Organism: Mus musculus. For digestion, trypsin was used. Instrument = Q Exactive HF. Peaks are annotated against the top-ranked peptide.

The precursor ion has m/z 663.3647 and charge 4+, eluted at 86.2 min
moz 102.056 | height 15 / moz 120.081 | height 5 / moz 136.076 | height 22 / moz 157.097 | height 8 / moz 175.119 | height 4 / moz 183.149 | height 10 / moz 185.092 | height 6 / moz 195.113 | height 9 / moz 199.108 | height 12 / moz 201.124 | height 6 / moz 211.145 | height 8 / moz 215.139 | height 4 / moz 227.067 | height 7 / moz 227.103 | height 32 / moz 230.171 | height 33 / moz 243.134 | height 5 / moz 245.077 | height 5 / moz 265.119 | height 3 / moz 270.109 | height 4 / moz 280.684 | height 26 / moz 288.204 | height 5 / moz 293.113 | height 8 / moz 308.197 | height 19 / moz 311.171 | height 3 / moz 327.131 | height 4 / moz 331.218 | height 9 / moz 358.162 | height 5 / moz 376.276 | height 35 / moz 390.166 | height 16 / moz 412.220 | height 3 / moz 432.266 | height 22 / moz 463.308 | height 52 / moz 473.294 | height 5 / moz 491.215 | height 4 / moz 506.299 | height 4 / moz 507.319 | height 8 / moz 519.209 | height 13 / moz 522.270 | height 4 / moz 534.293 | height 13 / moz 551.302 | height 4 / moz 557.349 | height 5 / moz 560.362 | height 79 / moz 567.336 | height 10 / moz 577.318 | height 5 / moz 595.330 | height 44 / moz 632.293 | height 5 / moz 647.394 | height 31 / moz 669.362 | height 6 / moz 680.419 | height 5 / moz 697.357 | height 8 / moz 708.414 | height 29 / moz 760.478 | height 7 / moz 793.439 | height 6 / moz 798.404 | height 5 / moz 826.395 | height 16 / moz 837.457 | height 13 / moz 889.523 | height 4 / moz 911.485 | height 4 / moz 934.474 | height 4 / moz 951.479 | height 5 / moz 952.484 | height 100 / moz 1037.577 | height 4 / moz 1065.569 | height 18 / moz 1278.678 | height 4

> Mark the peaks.
102.056 (imm. E) | 136.076 (imm. Y) | 157.097 (int. SP-CO) | 183.149 (int. LP-CO) | 185.092 (int. SP) | 195.113 (int. PP) | 199.108 (int. PE-CO) | 201.124 (int. LS) | 211.145 (int. LP) | 215.139 (int. LE-CO) | 227.067 (int. ED-H2O) | 227.103 (int. PE) | 230.171 (intact tag) | 243.134 (int. LE) | 245.077 (int. ED) | 265.119 (int. TY) | 280.684 (y3(2+)) | 293.113 (int. EY) | 308.197 (int. LPP) | 331.218 (b1) | 358.162 (int. LED) | 376.276 (y1) | 390.166 (int. PEY) | 432.266 (b2) | 463.308 (y2) | 519.209 (int. PEYE) | 534.293 (int. PPLPE) | 560.362 (y3) | 567.336 (a3) | 577.318 (b3-H2O) | 595.330 (b3) | 632.293 (int. PEYEL) | 647.394 (y4) | 680.419 (a4) | 697.357 (int. PPLPEY) | 708.414 (b4) | 760.478 (y5) | 793.439 (y12(2+)) | 837.457 (b5) | 889.523 (y6) | 934.474 (b6-H2O) | 952.484 (b6) | 1037.577 (a7) | 1065.569 (b7) | 1278.678 (y9)

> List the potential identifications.
1. [+229.1629]-TTYLEDLPPLPEYELSPSK[+229.1629] - 99%

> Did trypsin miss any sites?
None present.